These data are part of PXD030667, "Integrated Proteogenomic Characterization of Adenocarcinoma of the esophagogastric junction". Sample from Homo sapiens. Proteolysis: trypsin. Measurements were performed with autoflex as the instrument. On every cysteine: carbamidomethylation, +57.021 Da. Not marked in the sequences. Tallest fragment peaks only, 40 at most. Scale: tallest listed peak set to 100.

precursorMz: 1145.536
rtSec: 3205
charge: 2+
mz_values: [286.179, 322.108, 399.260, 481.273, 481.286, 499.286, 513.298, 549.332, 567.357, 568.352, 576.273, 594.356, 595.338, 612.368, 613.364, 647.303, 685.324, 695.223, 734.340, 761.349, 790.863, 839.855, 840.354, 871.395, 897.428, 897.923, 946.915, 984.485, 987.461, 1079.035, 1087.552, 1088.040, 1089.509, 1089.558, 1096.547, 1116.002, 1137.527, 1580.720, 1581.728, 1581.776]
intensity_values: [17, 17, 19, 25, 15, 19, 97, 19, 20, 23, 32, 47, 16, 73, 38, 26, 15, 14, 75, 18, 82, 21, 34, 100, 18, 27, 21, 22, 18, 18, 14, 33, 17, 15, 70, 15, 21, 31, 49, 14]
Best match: ATLLNVPDLSDS(+79.97)IHSANASER
Estimated probability: 0.55
Other contenders: ATLLNVPDLS(+79.97)DSIHSANASER, probability 0.35
Too few site-determining ions to place the modification firmly.
From protein: Tight junction protein 1 (TJP1, Q07157) | Residues: 266-286 | Protein's organism: Homo sapiens | Neutral mass: 2289.057 Da
Identified fragments for the first candidate:
  286.179 b3
  399.260 b4
  513.298 b5
  576.273 y5
  594.356 b6-18
  595.338 b6-17
  612.368 b6
  647.303 y6
  695.223 internal PDLSDS(+79.97)
  734.340 y7
  790.863 y15-98(2+)
  839.855 y15(2+)
  840.354 y15(2+) isotope
  871.395 y8
  897.428 y17-98(2+)
  897.923 y17-98(2+) isotope
  984.485 y9
  1096.547 precursor-98(2+)
  1580.720 y15-98
  1581.728 y15-98 isotope